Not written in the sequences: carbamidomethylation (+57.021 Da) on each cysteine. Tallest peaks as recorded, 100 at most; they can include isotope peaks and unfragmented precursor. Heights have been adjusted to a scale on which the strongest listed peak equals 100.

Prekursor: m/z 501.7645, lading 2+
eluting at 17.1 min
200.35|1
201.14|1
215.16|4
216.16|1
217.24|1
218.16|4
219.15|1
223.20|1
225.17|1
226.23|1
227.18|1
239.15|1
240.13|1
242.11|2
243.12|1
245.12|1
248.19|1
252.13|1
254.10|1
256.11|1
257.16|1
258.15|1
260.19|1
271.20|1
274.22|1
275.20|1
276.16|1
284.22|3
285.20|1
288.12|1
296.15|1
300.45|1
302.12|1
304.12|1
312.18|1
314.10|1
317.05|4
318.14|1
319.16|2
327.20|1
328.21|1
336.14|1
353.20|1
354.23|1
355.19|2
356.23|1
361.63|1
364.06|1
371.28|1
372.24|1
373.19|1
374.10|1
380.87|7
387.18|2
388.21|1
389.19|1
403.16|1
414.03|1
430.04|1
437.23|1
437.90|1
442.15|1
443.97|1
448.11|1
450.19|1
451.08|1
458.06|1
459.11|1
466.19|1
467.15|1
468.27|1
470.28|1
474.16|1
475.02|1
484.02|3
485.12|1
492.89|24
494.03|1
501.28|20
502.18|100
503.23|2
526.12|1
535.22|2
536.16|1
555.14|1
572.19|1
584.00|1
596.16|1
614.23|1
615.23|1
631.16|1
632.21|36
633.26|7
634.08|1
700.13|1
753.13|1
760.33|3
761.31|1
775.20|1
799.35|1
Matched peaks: 319.16 (y(3)) | 535.22 (y(5)) | 632.21 (y(6)) | 317.05 (y(6)^2) | 760.33 (y(7)) | 380.87 (y(7)^2) | 437.23 (y(8)^2) | 371.28 (b(3)) | 614.23 (y(6)-H2O) | 615.23 (y(6)-NH3) | 225.17 (b(2)-H2O) | 353.20 (b(3)-H2O) | 215.16 (a(2)) | 492.89 (parent-H2O^2) | 354.23 (b(3)-H2O iso1) | 536.16 (y(5) iso1) | 633.26 (y(6) iso1) | 761.31 (y(7) iso1)
Peptide call: ELKPSEGSR, probability 99%
PTMs: none; Formula: C41H71N13O16; Error: +0.3 ppm; Share of listed intensity explained: 36%; Backbone bonds with an ion: 5 of 8; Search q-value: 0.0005; Protein: Large ribosomal subunit protein uL15 (rplO, P19946); Residues: 5-13; Precursor neutral mass: 1001.514 Da; Termini: one end was not made by the enzyme

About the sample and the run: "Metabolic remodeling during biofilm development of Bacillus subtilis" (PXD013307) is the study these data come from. Derived from Bacillus subtilis subsp. subtilis NCIB 3610 = ATCC 6051 = DSM 10. Conditions of this sample: strain: NCIB 3610; material: pellicle biofilm cells; time: 32 h. Digest: trypsin. Spectra were acquired by HCD fragmentation. Fragment m/z values are accurate only to about 0.5.